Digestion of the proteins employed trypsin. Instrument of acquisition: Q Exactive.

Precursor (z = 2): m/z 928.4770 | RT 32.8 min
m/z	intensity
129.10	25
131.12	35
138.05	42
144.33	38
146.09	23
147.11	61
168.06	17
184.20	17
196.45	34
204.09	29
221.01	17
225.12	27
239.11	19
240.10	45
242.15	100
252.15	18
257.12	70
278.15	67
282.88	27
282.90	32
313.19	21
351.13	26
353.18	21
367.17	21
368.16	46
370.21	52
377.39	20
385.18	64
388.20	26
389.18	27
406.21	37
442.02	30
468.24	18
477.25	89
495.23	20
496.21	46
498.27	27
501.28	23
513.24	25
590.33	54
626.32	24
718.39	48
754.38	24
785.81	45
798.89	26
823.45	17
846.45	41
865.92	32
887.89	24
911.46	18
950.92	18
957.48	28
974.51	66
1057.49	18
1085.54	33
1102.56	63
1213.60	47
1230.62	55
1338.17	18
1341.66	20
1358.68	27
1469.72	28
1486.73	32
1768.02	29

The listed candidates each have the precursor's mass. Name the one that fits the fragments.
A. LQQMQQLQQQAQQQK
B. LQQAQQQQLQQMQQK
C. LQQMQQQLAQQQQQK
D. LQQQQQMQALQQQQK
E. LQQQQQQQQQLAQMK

E: LQQQQQQQQQLAQMK. Matches among the b and y ions: 4 for A, 4 for B, 4 for C, 10 for D and 17 for E.

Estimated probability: 99%
Ion assignments: 129.10 is y1-H2O, 147.11 is y1, 225.12 is b2-NH3, 242.15 is b2, 257.12 is int QQ, 278.15 is y2, 313.19 is int QLA, 353.18 is b3-NH3, 370.21 is b3, 385.18 is int QQQ, 388.20 is y3-H2O, 389.18 is y3-NH3, 406.21 is y3, 477.25 is y4, 498.27 is b4, 513.24 is int QQQQ, 590.33 is y5, 626.32 is b5, 718.39 is y6, 754.38 is b6, 846.45 is y7, 957.48 is y8-NH3, 974.51 is y8, 1085.54 is y9-NH3, 1102.56 is y9, 1213.60 is y10-NH3, 1230.62 is y10, 1341.66 is y11-NH3, 1358.68 is y11, 1469.72 is y12-NH3, 1486.73 is y12